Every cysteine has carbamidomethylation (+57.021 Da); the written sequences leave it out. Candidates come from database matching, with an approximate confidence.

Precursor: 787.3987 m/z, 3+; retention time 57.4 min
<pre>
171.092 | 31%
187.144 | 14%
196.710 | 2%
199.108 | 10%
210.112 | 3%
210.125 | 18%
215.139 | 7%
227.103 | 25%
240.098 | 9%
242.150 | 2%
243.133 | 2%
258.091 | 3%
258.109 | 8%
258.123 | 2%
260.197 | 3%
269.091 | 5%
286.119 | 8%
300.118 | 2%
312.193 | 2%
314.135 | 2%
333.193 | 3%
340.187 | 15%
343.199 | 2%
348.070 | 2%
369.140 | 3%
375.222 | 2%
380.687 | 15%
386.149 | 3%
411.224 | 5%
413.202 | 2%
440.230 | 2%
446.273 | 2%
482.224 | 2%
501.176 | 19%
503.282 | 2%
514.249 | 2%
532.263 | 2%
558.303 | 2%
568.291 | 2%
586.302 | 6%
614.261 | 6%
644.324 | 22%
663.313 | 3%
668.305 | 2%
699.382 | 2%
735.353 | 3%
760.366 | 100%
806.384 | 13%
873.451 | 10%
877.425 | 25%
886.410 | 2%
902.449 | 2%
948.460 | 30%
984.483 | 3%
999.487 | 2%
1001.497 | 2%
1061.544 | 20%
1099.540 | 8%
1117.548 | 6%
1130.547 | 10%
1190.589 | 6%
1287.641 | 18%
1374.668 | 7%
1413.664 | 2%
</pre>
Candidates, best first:
1) TLQGWLTTDTIEQIPCQDLK: 99%
Elemental formula: C103H166N26O35S
Calculated monoisotopic mass: 2359.1730 Da
Error: +0.6 ppm
Source protein: Sll1380 protein (sll1380, P74162)
Residues: 80-99
Taxon: Synechocystis sp.
Assigned peaks:
<pre>
171.092 | 31% = n/a
187.144 | 14% = a2
196.710 | 2% = n/a
199.108 | 10% = n/a
210.112 | 3% = n/a
210.125 | 18% = n/a
215.139 | 7% = b2
227.103 | 25% = n/a
240.098 | 9% = n/a
242.150 | 2% = n/a
243.133 | 2% = n/a
258.091 | 3% = n/a
258.109 | 8% = n/a
258.123 | 2% = n/a
260.197 | 3% = y2
269.091 | 5% = n/a
286.119 | 8% = n/a
300.118 | 2% = n/a
312.193 | 2% = n/a
314.135 | 2% = n/a
333.193 | 3% = n/a
340.187 | 15% = n/a
343.199 | 2% = b3
348.070 | 2% = n/a
369.140 | 3% = n/a
375.222 | 2% = y3
380.687 | 15% = y6^2
386.149 | 3% = int. PCQ
411.224 | 5% = n/a
413.202 | 2% = n/a
440.230 | 2% = n/a
446.273 | 2% = n/a
482.224 | 2% = n/a
501.176 | 19% = int. PCQD
503.282 | 2% = y4
514.249 | 2% = n/a
532.263 | 2% = n/a
558.303 | 2% = a5
568.291 | 2% = b5-18
586.302 | 6% = b5
614.261 | 6% = int. PCQDL
644.324 | 22% = n/a
663.313 | 3% = y5
668.305 | 2% = n/a
699.382 | 2% = b6
735.353 | 3% = n/a
760.366 | 100% = y6
806.384 | 13% = n/a
873.451 | 10% = y7
877.425 | 25% = n/a
886.410 | 2% = n/a
902.449 | 2% = n/a
948.460 | 30% = n/a
984.483 | 3% = y8-17
999.487 | 2% = b9-17
1001.497 | 2% = n/a
1061.544 | 20% = n/a
1099.540 | 8% = b10-18
1117.548 | 6% = b10
1130.547 | 10% = y9
1190.589 | 6% = n/a
1287.641 | 18% = n/a
1374.668 | 7% = n/a
1413.664 | 2% = n/a
</pre>

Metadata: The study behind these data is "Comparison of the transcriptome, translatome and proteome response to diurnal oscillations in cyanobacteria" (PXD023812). Source species: Synechocystis sp. PCC 6803 substr. GT-I. Protease: trypsin. Spectra were acquired by HCD fragmentation; the instrument was Q Exactive HF.